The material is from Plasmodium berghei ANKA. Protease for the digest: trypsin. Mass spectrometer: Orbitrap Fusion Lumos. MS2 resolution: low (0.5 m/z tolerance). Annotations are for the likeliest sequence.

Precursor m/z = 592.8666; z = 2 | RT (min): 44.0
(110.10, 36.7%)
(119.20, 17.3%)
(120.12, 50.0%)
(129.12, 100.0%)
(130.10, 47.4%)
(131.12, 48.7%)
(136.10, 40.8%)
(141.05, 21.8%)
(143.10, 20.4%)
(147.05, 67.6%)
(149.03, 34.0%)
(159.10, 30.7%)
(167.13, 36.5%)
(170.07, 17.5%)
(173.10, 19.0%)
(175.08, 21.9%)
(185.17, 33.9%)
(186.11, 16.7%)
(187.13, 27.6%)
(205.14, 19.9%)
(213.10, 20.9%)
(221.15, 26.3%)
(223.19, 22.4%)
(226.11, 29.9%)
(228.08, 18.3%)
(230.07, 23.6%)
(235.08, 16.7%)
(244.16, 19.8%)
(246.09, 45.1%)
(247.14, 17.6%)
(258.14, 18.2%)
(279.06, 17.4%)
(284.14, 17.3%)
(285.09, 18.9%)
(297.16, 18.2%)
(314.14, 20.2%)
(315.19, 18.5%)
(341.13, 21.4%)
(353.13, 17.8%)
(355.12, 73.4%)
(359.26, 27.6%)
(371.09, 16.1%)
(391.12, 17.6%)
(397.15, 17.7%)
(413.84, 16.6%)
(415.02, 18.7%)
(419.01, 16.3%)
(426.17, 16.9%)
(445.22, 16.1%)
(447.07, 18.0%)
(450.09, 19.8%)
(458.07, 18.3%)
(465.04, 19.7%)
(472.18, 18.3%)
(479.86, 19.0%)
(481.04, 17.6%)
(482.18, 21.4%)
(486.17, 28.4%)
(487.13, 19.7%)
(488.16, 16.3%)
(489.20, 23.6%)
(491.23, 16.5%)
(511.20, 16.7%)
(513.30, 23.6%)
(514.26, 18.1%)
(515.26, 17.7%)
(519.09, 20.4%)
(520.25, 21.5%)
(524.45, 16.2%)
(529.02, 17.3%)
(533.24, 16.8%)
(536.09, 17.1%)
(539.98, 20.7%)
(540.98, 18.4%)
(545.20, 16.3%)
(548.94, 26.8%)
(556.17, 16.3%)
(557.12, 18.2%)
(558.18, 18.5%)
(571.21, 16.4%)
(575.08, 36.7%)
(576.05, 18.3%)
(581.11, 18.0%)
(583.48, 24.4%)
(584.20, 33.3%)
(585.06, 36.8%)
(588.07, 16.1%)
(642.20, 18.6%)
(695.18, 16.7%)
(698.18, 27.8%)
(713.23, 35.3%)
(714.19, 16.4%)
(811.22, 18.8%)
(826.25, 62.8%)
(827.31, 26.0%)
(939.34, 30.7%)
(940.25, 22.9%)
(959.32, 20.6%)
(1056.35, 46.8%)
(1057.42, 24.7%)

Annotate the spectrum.
y1 +K 147.05, y2 +V 246.09, y3 +I 359.26, y4 +I 472.18, y5 +V 571.21, y6 +A 642.20, y9 +DTT 959.32, y10 +P 1056.35, b2 +KP 226.11, b7 713.23, b8 +I 826.25, b9 +I 939.34, y1-H2O 129.12, y2-H2O 228.08, b7-H2O 695.18, b3 or y3-H2O 341.13, b7 iso1 714.19, b8 iso1 827.31, b9 iso1 940.25, y10 iso1 1057.42

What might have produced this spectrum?
KPDTTAVIIVK
Estimated probability: 0.99

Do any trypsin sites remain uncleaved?
No, none.

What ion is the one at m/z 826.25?
The annotation at m/z 826.25 is b8, which stands for the first 8 residues (KPDTTAVI), charge 1+.